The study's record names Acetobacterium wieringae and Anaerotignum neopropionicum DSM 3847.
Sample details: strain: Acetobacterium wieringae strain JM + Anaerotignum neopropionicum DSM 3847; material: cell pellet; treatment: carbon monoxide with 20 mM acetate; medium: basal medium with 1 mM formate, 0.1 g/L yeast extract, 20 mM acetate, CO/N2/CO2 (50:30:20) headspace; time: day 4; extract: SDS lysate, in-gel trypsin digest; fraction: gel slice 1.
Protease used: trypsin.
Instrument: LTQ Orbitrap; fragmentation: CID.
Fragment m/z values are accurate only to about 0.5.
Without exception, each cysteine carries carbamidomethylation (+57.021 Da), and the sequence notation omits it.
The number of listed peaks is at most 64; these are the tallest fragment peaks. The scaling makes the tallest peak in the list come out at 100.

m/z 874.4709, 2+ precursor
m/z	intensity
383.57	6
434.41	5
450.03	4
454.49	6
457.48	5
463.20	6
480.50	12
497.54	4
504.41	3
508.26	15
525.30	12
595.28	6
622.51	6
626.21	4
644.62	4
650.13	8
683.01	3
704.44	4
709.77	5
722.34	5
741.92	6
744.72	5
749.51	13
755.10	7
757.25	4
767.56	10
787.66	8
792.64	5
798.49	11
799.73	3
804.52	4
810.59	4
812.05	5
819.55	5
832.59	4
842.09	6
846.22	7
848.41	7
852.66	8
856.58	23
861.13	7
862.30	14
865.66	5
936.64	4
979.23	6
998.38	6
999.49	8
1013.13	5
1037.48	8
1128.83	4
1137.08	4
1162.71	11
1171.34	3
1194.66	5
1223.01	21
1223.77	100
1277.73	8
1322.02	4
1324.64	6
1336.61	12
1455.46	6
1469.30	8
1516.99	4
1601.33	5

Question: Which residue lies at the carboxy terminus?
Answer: Lysine (K).

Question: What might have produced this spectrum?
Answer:
- LANIIPIEQAVEYM(+15.99)K [0.99]

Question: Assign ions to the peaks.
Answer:
mz,ion
1223.77,y10+
1336.61,y11+
525.30,b5+
622.51,b6+
1162.71,b11+
508.26,b5-NH3+
865.66,precursor-H2O++

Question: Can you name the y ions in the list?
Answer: y10 and y11.

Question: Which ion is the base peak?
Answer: The signal at m/z 1223.77 is annotated y10+: the last 10 residues (PIEQAVEYMK), charge 1+.

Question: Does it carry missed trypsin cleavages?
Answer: The peptide contains none.

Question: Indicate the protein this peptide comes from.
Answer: Pyruvate:ferredoxin oxidoreductase (nifJ_3, A0A136WEC6, Anaerotignum neopropionicum), residues 569 to 583.